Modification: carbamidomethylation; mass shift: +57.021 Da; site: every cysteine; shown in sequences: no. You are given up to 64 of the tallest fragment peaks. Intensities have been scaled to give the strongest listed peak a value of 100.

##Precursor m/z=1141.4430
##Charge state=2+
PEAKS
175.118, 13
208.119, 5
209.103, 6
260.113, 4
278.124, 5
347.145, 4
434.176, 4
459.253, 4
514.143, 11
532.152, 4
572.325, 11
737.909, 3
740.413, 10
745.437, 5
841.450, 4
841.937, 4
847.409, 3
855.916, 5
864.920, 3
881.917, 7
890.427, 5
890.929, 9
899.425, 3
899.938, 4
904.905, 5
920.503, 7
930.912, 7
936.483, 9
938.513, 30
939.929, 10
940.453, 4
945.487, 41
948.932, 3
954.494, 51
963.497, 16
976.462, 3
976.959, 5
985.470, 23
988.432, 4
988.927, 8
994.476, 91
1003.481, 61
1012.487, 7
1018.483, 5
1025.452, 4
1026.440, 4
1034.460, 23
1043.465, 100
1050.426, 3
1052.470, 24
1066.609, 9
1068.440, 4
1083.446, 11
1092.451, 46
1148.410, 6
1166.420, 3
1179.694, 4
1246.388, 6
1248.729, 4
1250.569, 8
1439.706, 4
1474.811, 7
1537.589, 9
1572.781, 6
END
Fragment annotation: 175.118 is y1 | 572.325 is y5 | 740.413 is y7 | 938.513 is y9 | 1066.609 is y10 | 1179.694 is y11 | 1572.781 is y14 | 209.103 is b2 | 920.503 is y9-H2O | 1474.811 is y14-H3PO4 | 737.909 is y14-H3PO4++ | 904.905 is y16-H3PO4++ | 278.124 is b3-H3PO4 | 1246.388 is b10-H3PO4 | 1092.451 is parent-H3PO4++
Leading candidate: HAS[Phospho]S[Phospho]S[Phospho]PES[Phospho]LKPTPAPGSRR (fairly confident); HAS[Phospho]S[Phospho]S[Phospho]PESLKPT[Phospho]PAPGSRR (doubtful)
The doubt is over which residue is modified.
Molecular formula: C82H140N28O40P4
Mass error: -0.8 ppm
Share of listed intensity explained: 21%
Cleavages seen: 8 of 18
Species: Mus musculus
Neutral mass: 2280.871 Da
Residues whose order the peaks leave open: H1-A2, P6-S8, P11-T12, P13-A14, P15-R18

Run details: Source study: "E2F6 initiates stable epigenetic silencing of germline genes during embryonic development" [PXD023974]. Sample: Mus musculus. Recorded for this sample: strain: E14TG2a embryonic stem cells; material: nuclear extract; genotype: control (no tagged E2F6); treatment: anti-HA immunoprecipitation. The mass spectrometer was Q Exactive Plus.